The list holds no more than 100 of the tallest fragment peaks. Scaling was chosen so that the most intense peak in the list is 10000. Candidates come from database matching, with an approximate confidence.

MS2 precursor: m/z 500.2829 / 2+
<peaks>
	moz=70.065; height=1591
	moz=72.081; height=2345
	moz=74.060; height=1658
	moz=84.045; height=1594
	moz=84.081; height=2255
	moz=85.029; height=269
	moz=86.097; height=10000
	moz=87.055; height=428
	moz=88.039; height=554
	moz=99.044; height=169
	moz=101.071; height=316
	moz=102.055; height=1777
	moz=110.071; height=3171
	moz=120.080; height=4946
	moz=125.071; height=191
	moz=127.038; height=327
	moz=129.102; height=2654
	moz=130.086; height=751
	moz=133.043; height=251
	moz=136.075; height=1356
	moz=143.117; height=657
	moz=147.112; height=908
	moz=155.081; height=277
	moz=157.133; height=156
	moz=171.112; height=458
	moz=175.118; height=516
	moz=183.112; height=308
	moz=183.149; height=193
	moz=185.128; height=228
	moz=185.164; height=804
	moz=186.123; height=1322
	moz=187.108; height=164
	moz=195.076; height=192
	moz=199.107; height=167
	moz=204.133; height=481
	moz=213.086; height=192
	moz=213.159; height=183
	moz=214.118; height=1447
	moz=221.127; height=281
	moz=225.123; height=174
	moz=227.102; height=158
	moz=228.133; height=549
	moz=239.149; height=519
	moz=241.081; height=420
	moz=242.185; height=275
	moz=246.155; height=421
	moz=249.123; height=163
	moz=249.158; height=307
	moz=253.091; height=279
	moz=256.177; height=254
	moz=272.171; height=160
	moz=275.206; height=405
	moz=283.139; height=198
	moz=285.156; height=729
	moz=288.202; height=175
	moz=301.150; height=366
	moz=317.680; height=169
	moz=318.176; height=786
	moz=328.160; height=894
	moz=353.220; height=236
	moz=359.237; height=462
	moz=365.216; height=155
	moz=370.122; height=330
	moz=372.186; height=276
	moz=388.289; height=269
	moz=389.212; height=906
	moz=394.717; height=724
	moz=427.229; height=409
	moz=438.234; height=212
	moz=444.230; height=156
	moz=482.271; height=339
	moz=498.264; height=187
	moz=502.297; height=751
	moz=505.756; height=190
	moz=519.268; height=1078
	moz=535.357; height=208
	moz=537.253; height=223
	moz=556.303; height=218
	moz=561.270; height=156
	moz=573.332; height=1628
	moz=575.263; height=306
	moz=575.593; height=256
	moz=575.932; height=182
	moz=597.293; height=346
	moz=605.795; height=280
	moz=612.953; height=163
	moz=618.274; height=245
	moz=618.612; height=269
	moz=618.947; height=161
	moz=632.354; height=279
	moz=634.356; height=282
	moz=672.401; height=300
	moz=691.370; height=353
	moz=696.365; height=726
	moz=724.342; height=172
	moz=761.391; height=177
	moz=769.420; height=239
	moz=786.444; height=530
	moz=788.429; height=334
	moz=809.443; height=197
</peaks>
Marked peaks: 147.11: y1, 204.13: y2, 318.18: y3, 389.21: y4, 502.30: y5, 573.33: y6, 672.40: y7, 786.44: y8, 214.12: b2, 328.16: b3, 427.23: b4, 498.26: b5, 129.10: y1-H2O, 130.09: y1-NH3, 187.11: y2-NH3, 301.15: y3-NH3, 372.19: y4-NH3, 556.30: y6-NH3, 769.42: y8-NH3, 186.12: a2, 285.16: internal NVA, 72.08: imm. V, 84.08: imm. K-NH3, 86.10: imm. L/I, 87.06: imm. N
Best candidate: [Carbamyl]-GINVALANGK
Estimated confidence: highly likely
Elemental formula: C42H74N14O14 | Calculated monoisotopic mass: 998.5509 Da | Precursor mass error: +0.4 ppm | From protein: Protein FAM3C (FAM3C, Q92520) | Species: Homo sapiens

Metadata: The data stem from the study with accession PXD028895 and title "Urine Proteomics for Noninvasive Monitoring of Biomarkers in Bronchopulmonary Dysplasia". Species sampled: Homo sapiens. Experimental condition: material: urine; time: within 72 hours of birth; extract: MStern Blotting tryptic digest. The enzyme used for digestion was trypsin. Measured on Q Exactive (HCD).